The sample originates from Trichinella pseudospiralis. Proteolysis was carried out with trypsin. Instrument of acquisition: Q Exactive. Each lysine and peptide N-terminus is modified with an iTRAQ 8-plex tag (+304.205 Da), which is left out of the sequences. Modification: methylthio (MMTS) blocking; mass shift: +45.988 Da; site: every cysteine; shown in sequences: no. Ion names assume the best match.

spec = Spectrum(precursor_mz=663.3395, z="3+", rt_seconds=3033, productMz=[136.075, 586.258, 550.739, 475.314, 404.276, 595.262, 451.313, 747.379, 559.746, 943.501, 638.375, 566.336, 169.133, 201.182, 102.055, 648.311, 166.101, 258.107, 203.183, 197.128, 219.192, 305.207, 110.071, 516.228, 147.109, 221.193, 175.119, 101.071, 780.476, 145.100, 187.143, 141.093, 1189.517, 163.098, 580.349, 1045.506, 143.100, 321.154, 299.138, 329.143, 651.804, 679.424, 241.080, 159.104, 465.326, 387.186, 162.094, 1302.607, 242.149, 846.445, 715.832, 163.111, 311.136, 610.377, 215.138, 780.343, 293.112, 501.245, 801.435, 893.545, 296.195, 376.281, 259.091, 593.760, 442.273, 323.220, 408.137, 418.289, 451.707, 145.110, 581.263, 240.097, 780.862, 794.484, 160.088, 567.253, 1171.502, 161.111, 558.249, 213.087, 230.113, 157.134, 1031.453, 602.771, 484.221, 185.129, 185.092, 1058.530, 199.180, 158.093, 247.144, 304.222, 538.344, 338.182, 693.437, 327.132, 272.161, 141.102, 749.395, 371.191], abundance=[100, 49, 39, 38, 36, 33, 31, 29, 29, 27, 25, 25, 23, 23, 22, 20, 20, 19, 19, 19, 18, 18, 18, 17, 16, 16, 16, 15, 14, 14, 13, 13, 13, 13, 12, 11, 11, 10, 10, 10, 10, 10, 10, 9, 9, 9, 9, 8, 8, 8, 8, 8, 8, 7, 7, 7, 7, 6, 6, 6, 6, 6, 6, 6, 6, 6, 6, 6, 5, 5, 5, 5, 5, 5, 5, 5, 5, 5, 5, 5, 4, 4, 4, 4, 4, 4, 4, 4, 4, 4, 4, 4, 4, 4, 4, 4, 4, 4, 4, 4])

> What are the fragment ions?
immonium Y 136.08 | b2 475.31 | b1 404.28 | y5 747.38 | y7 943.50 | b3 638.38 | immonium E 102.06 | y4 648.31 | y1 175.12 | b6 1045.51 | y2-NH3 321.15 | y6 846.45 | a3 610.38 | y3 501.25 | b4 801.44 | internal-PVV 296.20 | a1 376.28 | internal-YED 408.14 | y3-NH3 484.22 | y8 1058.53 | y1-NH3 158.09 | y2 338.18

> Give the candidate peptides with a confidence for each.
* VAYYEDPVVFYYR, probability 0.99

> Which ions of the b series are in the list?
b1, b2, b3, b4 and b6.

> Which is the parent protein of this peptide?
Plancitoxin-1 (T4C_10048, A0A0V1K332), residues 183 to 195 (shared; other genes: 4).

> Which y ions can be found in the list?
y1, y2, y3, y4, y5, y6, y7 and y8.